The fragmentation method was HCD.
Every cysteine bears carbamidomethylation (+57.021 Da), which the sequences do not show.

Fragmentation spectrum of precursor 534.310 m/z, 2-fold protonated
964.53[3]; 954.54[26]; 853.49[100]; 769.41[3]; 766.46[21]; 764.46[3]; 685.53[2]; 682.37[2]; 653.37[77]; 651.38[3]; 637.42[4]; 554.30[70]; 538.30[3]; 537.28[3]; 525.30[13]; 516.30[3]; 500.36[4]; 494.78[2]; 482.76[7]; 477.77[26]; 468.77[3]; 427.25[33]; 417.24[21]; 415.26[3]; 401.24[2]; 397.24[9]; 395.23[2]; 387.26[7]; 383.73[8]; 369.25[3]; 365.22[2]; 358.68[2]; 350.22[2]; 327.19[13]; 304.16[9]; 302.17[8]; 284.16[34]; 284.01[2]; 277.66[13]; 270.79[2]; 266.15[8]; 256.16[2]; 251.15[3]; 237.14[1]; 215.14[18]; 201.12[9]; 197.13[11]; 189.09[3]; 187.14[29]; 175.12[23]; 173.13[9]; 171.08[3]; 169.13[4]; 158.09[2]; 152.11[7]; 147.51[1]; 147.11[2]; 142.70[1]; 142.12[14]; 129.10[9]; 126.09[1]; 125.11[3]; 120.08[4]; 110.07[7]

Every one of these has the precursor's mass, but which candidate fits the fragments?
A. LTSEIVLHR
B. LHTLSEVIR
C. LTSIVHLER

LTSIVHLER, labeled C. Count of matched b and y ions: 10 for A, 6 for B and 17 for C.

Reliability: strong
Matched peaks:
imm. H 110.07
y1-NH3 158.09
int(TS-H2O) 171.08
int(SI-CO) 173.13
y1 175.12
a2 187.14
int(TS) 189.09
b2-H2O 197.13
int(SI) 201.12
b2 215.14
int(VH) 237.14
int(HL) 251.15
y4++ 277.66
b3-H2O 284.16
b3 302.17
y2 304.16
y5++ 327.19
int(IVH) 350.22
y6++ 383.73
b4-H2O 397.24
int(TSIV) 401.24
b4 415.26
y3 417.24
y7++ 427.25
y8-H2O++ 468.77
y8++ 477.77
y4-NH3 537.28
y4 554.30
b6 651.38
y5 653.37
y6 766.46
y7 853.49
y8 954.54